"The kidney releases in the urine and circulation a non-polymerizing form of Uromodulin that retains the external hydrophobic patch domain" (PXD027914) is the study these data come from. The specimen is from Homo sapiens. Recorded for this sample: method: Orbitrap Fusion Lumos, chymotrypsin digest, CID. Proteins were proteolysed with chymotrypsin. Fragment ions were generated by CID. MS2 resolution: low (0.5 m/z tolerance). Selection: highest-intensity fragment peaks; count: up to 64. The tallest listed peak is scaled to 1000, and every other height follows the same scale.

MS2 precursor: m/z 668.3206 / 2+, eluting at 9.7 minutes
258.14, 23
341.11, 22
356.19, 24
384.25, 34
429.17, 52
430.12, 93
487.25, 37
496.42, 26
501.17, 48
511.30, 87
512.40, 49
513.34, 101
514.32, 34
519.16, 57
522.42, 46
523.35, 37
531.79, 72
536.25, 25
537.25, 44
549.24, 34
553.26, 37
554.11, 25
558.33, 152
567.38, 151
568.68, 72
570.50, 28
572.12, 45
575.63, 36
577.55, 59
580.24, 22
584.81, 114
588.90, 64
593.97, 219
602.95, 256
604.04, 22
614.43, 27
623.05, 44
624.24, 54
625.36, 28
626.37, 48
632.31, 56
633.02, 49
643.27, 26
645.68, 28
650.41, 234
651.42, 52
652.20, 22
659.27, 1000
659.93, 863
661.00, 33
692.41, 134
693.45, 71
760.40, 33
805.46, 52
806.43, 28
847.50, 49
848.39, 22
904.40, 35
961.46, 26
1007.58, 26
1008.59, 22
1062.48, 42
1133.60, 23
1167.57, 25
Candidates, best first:
* APC[Carbamidomethyl]SRSTSGGTAAL | 0.99
Mods: carbamidomethylation on C3
Elemental formula: C52H90N18O21S
Calculated mass: 1334.6249 Da
Error: +1.3 ppm
Bond coverage: 10 of 13
Protein: Immunoglobulin heavy constant gamma 3 (IGHG3, P01860)
Location: 12-25
Taxon: Homo sapiens
Measured neutral mass: 1334.627 Da
Stretches of unproven order: A1-P2, S4-R5, S6-T7
Fragment ions: y7-H2O or b12-H2O^2 (558.33), b12^2 (567.38), b5 (572.12), b13-H2O^2 (593.97), b13^2 (602.95), b7 (760.40), b8 (847.50), b8 isotope (848.39), b9 (904.40), b10 (961.46), y11 (1007.58), b11 (1062.48), b12 (1133.60), y12 (1167.57)